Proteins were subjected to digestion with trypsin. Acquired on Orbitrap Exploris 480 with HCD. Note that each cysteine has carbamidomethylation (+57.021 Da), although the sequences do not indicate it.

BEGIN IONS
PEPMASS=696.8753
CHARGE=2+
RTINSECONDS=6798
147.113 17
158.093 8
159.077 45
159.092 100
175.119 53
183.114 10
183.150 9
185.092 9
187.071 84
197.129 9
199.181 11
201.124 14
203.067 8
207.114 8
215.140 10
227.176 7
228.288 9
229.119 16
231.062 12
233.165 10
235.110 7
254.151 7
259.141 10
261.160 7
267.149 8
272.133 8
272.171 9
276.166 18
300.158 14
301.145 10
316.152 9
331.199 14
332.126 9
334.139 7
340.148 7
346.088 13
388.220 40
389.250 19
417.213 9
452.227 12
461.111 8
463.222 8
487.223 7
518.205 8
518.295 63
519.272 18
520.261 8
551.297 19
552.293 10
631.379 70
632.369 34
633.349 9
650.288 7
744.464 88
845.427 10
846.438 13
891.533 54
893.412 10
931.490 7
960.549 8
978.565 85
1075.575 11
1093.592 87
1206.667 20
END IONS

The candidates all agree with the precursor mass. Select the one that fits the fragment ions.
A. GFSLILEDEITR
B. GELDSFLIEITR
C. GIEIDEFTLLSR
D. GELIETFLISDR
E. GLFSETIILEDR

B fits best.

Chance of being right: 0.99
What each peak is: y6 (744.46); y9 (1093.59); y8 (978.57); b2 (187.07); y5 (631.38); y4 (518.30); y7 (891.53); y1 (175.12); a2 (159.08); y10 (1206.67); y3 (389.25); y2 (276.17); LD internal (229.12); b3 (300.16); LD-CO internal (201.12); y9-H2O (1075.58); LI-CO internal (199.18); FL-CO internal (233.17); y2-NH3 (259.14); IT internal (215.14); LDS internal (316.15); IT-H2O internal (197.13); DS internal (203.07); y1-NH3 (158.09); SF-CO internal (207.11); LDSF internal (463.22); y8-H2O (960.55); LI internal (227.18); FL internal (261.16); SF internal (235.11)